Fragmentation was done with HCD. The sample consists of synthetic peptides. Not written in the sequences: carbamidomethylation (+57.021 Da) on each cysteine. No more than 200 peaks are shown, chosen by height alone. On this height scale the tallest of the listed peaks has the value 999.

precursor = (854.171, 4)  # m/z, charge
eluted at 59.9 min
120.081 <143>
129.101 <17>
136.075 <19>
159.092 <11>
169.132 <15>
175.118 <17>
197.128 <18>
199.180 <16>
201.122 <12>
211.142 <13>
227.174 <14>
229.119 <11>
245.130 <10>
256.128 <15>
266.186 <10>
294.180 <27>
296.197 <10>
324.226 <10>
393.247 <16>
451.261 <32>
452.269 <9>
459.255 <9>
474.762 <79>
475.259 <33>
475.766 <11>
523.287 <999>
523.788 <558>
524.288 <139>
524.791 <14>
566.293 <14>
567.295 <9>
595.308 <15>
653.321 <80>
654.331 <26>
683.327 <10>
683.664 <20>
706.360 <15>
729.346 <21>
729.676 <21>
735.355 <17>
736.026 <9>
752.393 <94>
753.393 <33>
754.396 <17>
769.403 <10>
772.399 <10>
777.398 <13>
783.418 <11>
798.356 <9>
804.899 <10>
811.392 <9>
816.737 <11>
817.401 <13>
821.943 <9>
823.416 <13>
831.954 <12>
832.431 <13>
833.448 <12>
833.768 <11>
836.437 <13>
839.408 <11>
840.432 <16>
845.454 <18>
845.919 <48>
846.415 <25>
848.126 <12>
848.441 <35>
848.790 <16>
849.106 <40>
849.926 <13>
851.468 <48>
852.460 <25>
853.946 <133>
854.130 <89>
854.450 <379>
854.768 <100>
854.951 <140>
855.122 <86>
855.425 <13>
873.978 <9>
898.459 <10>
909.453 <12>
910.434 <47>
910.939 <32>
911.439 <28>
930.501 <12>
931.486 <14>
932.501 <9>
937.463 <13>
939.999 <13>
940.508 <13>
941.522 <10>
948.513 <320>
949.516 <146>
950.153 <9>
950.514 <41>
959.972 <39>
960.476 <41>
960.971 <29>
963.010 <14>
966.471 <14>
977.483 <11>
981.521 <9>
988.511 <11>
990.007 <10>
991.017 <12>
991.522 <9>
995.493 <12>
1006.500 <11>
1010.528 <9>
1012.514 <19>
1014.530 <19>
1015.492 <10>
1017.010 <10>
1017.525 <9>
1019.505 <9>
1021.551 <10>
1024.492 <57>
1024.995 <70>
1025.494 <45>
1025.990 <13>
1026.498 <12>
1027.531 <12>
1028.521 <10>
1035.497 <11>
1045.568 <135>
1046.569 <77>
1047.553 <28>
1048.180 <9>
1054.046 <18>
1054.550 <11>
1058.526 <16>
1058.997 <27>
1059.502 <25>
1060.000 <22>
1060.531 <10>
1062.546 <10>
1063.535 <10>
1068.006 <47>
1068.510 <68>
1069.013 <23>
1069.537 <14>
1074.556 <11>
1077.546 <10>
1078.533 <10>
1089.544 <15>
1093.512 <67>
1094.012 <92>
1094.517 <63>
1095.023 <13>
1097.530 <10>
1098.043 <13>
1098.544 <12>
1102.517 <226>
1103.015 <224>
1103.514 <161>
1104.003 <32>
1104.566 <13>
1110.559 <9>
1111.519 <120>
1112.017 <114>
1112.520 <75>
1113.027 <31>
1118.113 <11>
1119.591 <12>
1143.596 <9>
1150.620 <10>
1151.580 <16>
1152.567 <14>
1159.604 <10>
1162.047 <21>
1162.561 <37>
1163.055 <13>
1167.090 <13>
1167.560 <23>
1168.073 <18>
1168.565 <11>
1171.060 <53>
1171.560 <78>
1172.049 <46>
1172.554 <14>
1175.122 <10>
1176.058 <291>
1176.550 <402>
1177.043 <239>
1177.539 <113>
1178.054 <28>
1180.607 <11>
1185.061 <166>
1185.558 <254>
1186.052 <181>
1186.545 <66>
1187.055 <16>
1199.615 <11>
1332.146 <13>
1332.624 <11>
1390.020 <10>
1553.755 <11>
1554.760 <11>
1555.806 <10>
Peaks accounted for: 523.287 y(9)++; 523.788 y(9)++ M+1; 1176.550 b(20)-H2O++ M+1; 948.513 y(8)+; 1176.058 b(20)-H2O++; 1185.558 b(20)++ M+1; 1177.043 b(20)-H2O++ M+2; 1102.517 b(19)-H2O++; 1103.015 b(19)-H2O++ M+1; 1186.052 b(20)++ M+2; 1185.061 b(20)++; 1103.514 b(19)-H2O++ M+2; 949.516 y(8)+ M+1; 120.081 Imm-F; 524.288 y(9)++ M+2; 1045.568 y(9)+; 1111.519 b(19)++; 1112.017 b(19)++ M+1; 1177.539 b(20)-H2O++ M+3; 752.393 y(6)+; 653.321 y(5)+; 474.762 y(8)++; 1046.569 y(9)+ M+1; 1112.520 b(19)++ M+2; 1024.995 b(17)++ M+1; 1068.510 b(18)++ M+1; 1186.545 b(20)++ M+3; 1024.492 b(17)++; 851.468 y(7)+; 845.919 b(14)++; 1068.006 b(18)++; 910.434 b(15)++; 1025.494 b(17)++ M+2; 950.514 y(8)+ M+2; 960.476 b(16)++ M+1; 959.972 b(16)++; 753.393 y(6)+ M+1; 475.259 y(8)++ M+1; 451.261 y(3)+; 910.939 b(15)++ M+1; 1113.027 b(19)++ M+3; 960.971 b(16)++ M+2; 911.439 b(15)++ M+2; 1058.997 b(18)-H2O++; 294.180 internal PPV; 846.415 b(14)++ M+1; 1059.502 b(18)-H2O++ M+1; 1069.013 b(18)++ M+2; 1060.000 b(18)-H2O++ M+2; 683.664 b(17)+++ M+1; 136.075 Imm-Y; 197.128 internal PV; 754.396 y(6)+ M+2; 175.118 y(1)+; 199.180 internal LL-CO; 393.247 internal PPVV; 595.308 internal PPVVSD; 256.128 b(3)-H2O+; 169.132 internal PV-CO; 931.486 y(8)-NH3+; 566.293 y(4)+; 227.174 internal LL; 524.791 y(9)++ M+3; 849.926 precursor-NH3++++; 1025.990 b(17)++ M+3; 930.501 y(8)-H2O+; 833.448 y(7)-H2O+; 201.122 internal VE-CO; 1553.755 b(13)+; 1554.760 b(13)+ M+1; 229.119 internal VE; 683.327 b(17)+++; 296.197 internal PVV; 1015.492 b(17)-H2O++; 245.130 internal FP; 950.153 y(24)+++; 567.295 y(4)+ M+1
Ranked matches:
  SSVEYQDFSRQLLHEVESSFPPVVSDLYR	confident
Modifications: none; Molecular formula: C153H229N39O50; Calculated monoisotopic mass: 3412.6575 Da; Bond coverage: 16 of 28; Observed mass: 3412.655 Da